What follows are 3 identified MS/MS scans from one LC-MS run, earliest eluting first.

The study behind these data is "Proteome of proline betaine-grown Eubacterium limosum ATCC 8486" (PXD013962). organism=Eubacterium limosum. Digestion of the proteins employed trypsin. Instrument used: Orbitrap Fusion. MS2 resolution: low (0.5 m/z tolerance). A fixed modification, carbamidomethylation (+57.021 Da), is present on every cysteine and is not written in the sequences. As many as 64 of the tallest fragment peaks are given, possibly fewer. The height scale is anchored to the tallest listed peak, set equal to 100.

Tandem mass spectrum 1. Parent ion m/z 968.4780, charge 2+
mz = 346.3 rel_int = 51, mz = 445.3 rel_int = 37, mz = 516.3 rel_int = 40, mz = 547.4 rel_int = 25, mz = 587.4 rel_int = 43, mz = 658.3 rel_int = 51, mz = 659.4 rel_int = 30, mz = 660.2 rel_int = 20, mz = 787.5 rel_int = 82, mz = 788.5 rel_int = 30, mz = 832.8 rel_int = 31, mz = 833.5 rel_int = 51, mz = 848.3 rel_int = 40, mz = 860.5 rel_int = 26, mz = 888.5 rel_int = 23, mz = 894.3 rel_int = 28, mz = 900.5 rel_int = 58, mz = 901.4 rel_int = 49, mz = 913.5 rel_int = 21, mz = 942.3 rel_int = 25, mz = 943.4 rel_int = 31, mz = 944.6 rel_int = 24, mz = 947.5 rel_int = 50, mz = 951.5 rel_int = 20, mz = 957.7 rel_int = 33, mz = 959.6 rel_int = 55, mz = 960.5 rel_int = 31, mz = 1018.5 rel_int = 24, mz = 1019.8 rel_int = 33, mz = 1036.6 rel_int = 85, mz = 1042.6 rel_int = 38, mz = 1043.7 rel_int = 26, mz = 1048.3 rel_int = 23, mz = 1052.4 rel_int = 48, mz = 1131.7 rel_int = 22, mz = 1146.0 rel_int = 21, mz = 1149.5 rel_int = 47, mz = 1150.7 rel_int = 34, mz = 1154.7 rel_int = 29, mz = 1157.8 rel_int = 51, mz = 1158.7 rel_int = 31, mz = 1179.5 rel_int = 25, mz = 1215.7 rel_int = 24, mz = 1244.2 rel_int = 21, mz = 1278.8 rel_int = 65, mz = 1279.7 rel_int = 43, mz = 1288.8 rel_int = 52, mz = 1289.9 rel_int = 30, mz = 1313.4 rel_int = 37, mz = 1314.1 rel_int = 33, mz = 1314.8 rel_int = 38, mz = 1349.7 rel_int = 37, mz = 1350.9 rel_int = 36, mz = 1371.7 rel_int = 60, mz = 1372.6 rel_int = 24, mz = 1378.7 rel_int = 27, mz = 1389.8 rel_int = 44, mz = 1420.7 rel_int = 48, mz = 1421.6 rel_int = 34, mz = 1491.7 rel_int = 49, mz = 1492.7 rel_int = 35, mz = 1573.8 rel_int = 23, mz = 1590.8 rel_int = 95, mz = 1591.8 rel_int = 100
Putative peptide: DGVFQTMDAAIEAAAVAQK (secure)
Peak annotations:
mz = 346.3 rel_int = 51 ion = y3, mz = 445.3 rel_int = 37 ion = y4, mz = 516.3 rel_int = 40 ion = y5, mz = 547.4 rel_int = 25 ion = b5, mz = 587.4 rel_int = 43 ion = y6, mz = 658.3 rel_int = 51 ion = y7, mz = 659.4 rel_int = 30 ion = ?, mz = 660.2 rel_int = 20 ion = ?, mz = 787.5 rel_int = 82 ion = y8, mz = 788.5 rel_int = 30 ion = y8 13C, mz = 832.8 rel_int = 31 ion = ?, mz = 833.5 rel_int = 51 ion = ?, mz = 848.3 rel_int = 40 ion = ?, mz = 860.5 rel_int = 26 ion = ?, mz = 888.5 rel_int = 23 ion = ?, mz = 894.3 rel_int = 28 ion = b8, mz = 900.5 rel_int = 58 ion = y9, mz = 901.4 rel_int = 49 ion = ?, mz = 913.5 rel_int = 21 ion = ?, mz = 942.3 rel_int = 25 ion = ?, mz = 943.4 rel_int = 31 ion = ?, mz = 944.6 rel_int = 24 ion = ?, mz = 947.5 rel_int = 50 ion = ?, mz = 951.5 rel_int = 20 ion = ?, mz = 957.7 rel_int = 33 ion = ?, mz = 959.6 rel_int = 55 ion = parent-H2O 2+, mz = 960.5 rel_int = 31 ion = ?, mz = 1018.5 rel_int = 24 ion = b10-H2O, mz = 1019.8 rel_int = 33 ion = ?, mz = 1036.6 rel_int = 85 ion = b10, mz = 1042.6 rel_int = 38 ion = y11, mz = 1043.7 rel_int = 26 ion = y11 13C, mz = 1048.3 rel_int = 23 ion = ?, mz = 1052.4 rel_int = 48 ion = ?, mz = 1131.7 rel_int = 22 ion = b11-H2O, mz = 1146.0 rel_int = 21 ion = ?, mz = 1149.5 rel_int = 47 ion = b11, mz = 1150.7 rel_int = 34 ion = b11 13C, mz = 1154.7 rel_int = 29 ion = ?, mz = 1157.8 rel_int = 51 ion = y12, mz = 1158.7 rel_int = 31 ion = y12 13C, mz = 1179.5 rel_int = 25 ion = ?, mz = 1215.7 rel_int = 24 ion = ?, mz = 1244.2 rel_int = 21 ion = ?, mz = 1278.8 rel_int = 65 ion = ?, mz = 1279.7 rel_int = 43 ion = ?, mz = 1288.8 rel_int = 52 ion = y13, mz = 1289.9 rel_int = 30 ion = y13 13C, mz = 1313.4 rel_int = 37 ion = ?, mz = 1314.1 rel_int = 33 ion = ?, mz = 1314.8 rel_int = 38 ion = ?, mz = 1349.7 rel_int = 37 ion = b13, mz = 1350.9 rel_int = 36 ion = b13 13C, mz = 1371.7 rel_int = 60 ion = ?, mz = 1372.6 rel_int = 24 ion = ?, mz = 1378.7 rel_int = 27 ion = ?, mz = 1389.8 rel_int = 44 ion = y14, mz = 1420.7 rel_int = 48 ion = b14, mz = 1421.6 rel_int = 34 ion = b14 13C, mz = 1491.7 rel_int = 49 ion = b15, mz = 1492.7 rel_int = 35 ion = b15 13C, mz = 1573.8 rel_int = 23 ion = b16-NH3, mz = 1590.8 rel_int = 95 ion = b16, mz = 1591.8 rel_int = 100 ion = b16 13C

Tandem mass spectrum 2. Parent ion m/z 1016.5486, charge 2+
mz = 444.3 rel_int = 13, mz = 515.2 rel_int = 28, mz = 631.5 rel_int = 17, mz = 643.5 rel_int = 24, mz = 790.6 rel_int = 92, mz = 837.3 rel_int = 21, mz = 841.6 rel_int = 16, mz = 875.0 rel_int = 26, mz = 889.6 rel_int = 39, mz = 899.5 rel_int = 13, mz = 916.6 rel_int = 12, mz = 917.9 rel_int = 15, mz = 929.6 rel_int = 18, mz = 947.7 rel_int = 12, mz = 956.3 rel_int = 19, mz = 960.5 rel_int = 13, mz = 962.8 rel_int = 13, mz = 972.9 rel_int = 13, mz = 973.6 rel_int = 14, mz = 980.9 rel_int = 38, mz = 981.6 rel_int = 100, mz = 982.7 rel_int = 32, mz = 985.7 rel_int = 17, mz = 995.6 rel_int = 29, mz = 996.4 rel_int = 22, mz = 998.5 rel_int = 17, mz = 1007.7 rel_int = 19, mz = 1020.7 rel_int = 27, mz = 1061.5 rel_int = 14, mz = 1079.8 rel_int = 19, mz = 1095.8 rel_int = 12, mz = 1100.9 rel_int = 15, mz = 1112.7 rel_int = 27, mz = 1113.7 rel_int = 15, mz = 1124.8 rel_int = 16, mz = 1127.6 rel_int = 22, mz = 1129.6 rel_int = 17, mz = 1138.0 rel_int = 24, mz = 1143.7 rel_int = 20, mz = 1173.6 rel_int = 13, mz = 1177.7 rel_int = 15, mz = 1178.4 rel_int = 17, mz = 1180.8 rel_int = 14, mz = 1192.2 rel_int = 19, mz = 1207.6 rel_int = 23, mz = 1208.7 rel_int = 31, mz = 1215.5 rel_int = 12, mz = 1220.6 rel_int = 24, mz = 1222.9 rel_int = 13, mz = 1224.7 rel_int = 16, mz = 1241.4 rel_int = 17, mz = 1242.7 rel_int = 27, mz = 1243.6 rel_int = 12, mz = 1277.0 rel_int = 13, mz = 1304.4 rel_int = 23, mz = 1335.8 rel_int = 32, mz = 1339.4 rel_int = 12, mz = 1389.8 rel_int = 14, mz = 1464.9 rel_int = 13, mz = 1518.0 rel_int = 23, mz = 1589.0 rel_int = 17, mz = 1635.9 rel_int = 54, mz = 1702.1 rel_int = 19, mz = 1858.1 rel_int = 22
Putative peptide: LAVIGDQDSIMVFQALGVR (secure)
Peak annotations:
mz = 444.3 rel_int = 13 ion = y4, mz = 515.2 rel_int = 28 ion = y5, mz = 631.5 rel_int = 17 ion = ?, mz = 643.5 rel_int = 24 ion = y6, mz = 790.6 rel_int = 92 ion = y7, mz = 837.3 rel_int = 21 ion = ?, mz = 841.6 rel_int = 16 ion = ?, mz = 875.0 rel_int = 26 ion = y16 2+, mz = 889.6 rel_int = 39 ion = y8, mz = 899.5 rel_int = 13 ion = b9, mz = 916.6 rel_int = 12 ion = ?, mz = 917.9 rel_int = 15 ion = ?, mz = 929.6 rel_int = 18 ion = ?, mz = 947.7 rel_int = 12 ion = ?, mz = 956.3 rel_int = 19 ion = ?, mz = 960.5 rel_int = 13 ion = ?, mz = 962.8 rel_int = 13 ion = ?, mz = 972.9 rel_int = 13 ion = ?, mz = 973.6 rel_int = 14 ion = ?, mz = 980.9 rel_int = 38 ion = ?, mz = 981.6 rel_int = 100 ion = ?, mz = 982.7 rel_int = 32 ion = ?, mz = 985.7 rel_int = 17 ion = ?, mz = 995.6 rel_int = 29 ion = b10-NH3, mz = 996.4 rel_int = 22 ion = b10-NH3 13C, mz = 998.5 rel_int = 17 ion = ?, mz = 1007.7 rel_int = 19 ion = parent-H2O 2+, mz = 1020.7 rel_int = 27 ion = y9, mz = 1061.5 rel_int = 14 ion = ?, mz = 1079.8 rel_int = 19 ion = ?, mz = 1095.8 rel_int = 12 ion = ?, mz = 1100.9 rel_int = 15 ion = ?, mz = 1112.7 rel_int = 27 ion = ?, mz = 1113.7 rel_int = 15 ion = ?, mz = 1124.8 rel_int = 16 ion = ?, mz = 1127.6 rel_int = 22 ion = ?, mz = 1129.6 rel_int = 17 ion = ?, mz = 1138.0 rel_int = 24 ion = ?, mz = 1143.7 rel_int = 20 ion = b11, mz = 1173.6 rel_int = 13 ion = ?, mz = 1177.7 rel_int = 15 ion = ?, mz = 1178.4 rel_int = 17 ion = ?, mz = 1180.8 rel_int = 14 ion = ?, mz = 1192.2 rel_int = 19 ion = ?, mz = 1207.6 rel_int = 23 ion = ?, mz = 1208.7 rel_int = 31 ion = ?, mz = 1215.5 rel_int = 12 ion = ?, mz = 1220.6 rel_int = 24 ion = y11, mz = 1222.9 rel_int = 13 ion = ?, mz = 1224.7 rel_int = 16 ion = b12-H2O, mz = 1241.4 rel_int = 17 ion = ?, mz = 1242.7 rel_int = 27 ion = b12, mz = 1243.6 rel_int = 12 ion = b12 13C, mz = 1277.0 rel_int = 13 ion = ?, mz = 1304.4 rel_int = 23 ion = ?, mz = 1335.8 rel_int = 32 ion = y12, mz = 1339.4 rel_int = 12 ion = ?, mz = 1389.8 rel_int = 14 ion = b13, mz = 1464.9 rel_int = 13 ion = ?, mz = 1518.0 rel_int = 23 ion = b14, mz = 1589.0 rel_int = 17 ion = b15, mz = 1635.9 rel_int = 54 ion = y15, mz = 1702.1 rel_int = 19 ion = b16, mz = 1858.1 rel_int = 22 ion = b18

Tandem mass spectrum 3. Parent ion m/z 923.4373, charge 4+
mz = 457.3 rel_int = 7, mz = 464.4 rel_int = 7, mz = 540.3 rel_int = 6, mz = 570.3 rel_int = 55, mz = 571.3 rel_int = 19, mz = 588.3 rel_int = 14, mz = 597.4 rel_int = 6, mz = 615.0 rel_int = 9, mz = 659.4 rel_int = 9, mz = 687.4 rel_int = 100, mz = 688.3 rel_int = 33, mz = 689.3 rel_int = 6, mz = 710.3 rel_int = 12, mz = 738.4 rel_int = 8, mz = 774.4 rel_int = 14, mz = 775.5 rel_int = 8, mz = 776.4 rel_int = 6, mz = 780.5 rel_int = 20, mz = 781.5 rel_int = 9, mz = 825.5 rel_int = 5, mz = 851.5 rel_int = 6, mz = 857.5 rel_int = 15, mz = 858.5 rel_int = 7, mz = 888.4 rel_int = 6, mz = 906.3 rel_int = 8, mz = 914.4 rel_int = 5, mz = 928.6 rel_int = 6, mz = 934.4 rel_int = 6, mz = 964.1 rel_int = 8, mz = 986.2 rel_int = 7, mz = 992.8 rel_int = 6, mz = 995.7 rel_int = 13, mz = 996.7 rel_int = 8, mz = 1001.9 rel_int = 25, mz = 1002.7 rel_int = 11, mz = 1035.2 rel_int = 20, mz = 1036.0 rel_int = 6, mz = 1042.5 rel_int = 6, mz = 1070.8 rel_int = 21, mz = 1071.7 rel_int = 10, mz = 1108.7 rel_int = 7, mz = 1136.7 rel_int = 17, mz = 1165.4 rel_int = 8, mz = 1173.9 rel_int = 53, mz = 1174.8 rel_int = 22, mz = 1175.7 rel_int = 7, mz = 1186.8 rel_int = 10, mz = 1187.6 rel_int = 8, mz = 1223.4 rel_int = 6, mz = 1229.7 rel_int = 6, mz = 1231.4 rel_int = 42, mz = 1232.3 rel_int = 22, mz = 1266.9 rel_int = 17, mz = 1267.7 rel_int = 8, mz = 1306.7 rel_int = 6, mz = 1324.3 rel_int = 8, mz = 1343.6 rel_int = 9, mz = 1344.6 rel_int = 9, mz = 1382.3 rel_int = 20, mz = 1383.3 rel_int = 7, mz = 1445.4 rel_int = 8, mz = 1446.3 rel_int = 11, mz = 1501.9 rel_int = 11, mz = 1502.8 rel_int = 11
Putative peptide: MDVLLPLFDDADPTWELVAMTCDNAGIPNTVEK (probable)
Peak annotations:
mz = 457.3 rel_int = 7 ion = ?, mz = 464.4 rel_int = 7 ion = ?, mz = 540.3 rel_int = 6 ion = ?, mz = 570.3 rel_int = 55 ion = ?, mz = 571.3 rel_int = 19 ion = ?, mz = 588.3 rel_int = 14 ion = ?, mz = 597.4 rel_int = 6 ion = ?, mz = 615.0 rel_int = 9 ion = ?, mz = 659.4 rel_int = 9 ion = y12 2+, mz = 687.4 rel_int = 100 ion = y6, mz = 688.3 rel_int = 33 ion = y6 13C, mz = 689.3 rel_int = 6 ion = ?, mz = 710.3 rel_int = 12 ion = ?, mz = 738.4 rel_int = 8 ion = ?, mz = 774.4 rel_int = 14 ion = ?, mz = 775.5 rel_int = 8 ion = ?, mz = 776.4 rel_int = 6 ion = ?, mz = 780.5 rel_int = 20 ion = ?, mz = 781.5 rel_int = 9 ion = ?, mz = 825.5 rel_int = 5 ion = ?, mz = 851.5 rel_int = 6 ion = y16-H2O 2+, mz = 857.5 rel_int = 15 ion = y8, mz = 858.5 rel_int = 7 ion = y8 13C, mz = 888.4 rel_int = 6 ion = ?, mz = 906.3 rel_int = 8 ion = ?, mz = 914.4 rel_int = 5 ion = ?, mz = 928.6 rel_int = 6 ion = y9, mz = 934.4 rel_int = 6 ion = ?, mz = 964.1 rel_int = 8 ion = ?, mz = 986.2 rel_int = 7 ion = ?, mz = 992.8 rel_int = 6 ion = ?, mz = 995.7 rel_int = 13 ion = ?, mz = 996.7 rel_int = 8 ion = ?, mz = 1001.9 rel_int = 25 ion = ?, mz = 1002.7 rel_int = 11 ion = ?, mz = 1035.2 rel_int = 20 ion = ?, mz = 1036.0 rel_int = 6 ion = ?, mz = 1042.5 rel_int = 6 ion = y10, mz = 1070.8 rel_int = 21 ion = ?, mz = 1071.7 rel_int = 10 ion = ?, mz = 1108.7 rel_int = 7 ion = ?, mz = 1136.7 rel_int = 17 ion = ?, mz = 1165.4 rel_int = 8 ion = ?, mz = 1173.9 rel_int = 53 ion = y21 2+, mz = 1174.8 rel_int = 22 ion = ?, mz = 1175.7 rel_int = 7 ion = ?, mz = 1186.8 rel_int = 10 ion = ?, mz = 1187.6 rel_int = 8 ion = ?, mz = 1223.4 rel_int = 6 ion = ?, mz = 1229.7 rel_int = 6 ion = ?, mz = 1231.4 rel_int = 42 ion = y22 2+, mz = 1232.3 rel_int = 22 ion = ?, mz = 1266.9 rel_int = 17 ion = y23 2+, mz = 1267.7 rel_int = 8 ion = ?, mz = 1306.7 rel_int = 6 ion = ?, mz = 1324.3 rel_int = 8 ion = y24 2+, mz = 1343.6 rel_int = 9 ion = ?, mz = 1344.6 rel_int = 9 ion = ?, mz = 1382.3 rel_int = 20 ion = b24 2+, mz = 1383.3 rel_int = 7 ion = ?, mz = 1445.4 rel_int = 8 ion = ?, mz = 1446.3 rel_int = 11 ion = b26 2+ or y26-H2O 2+, mz = 1501.9 rel_int = 11 ion = ?, mz = 1502.8 rel_int = 11 ion = ?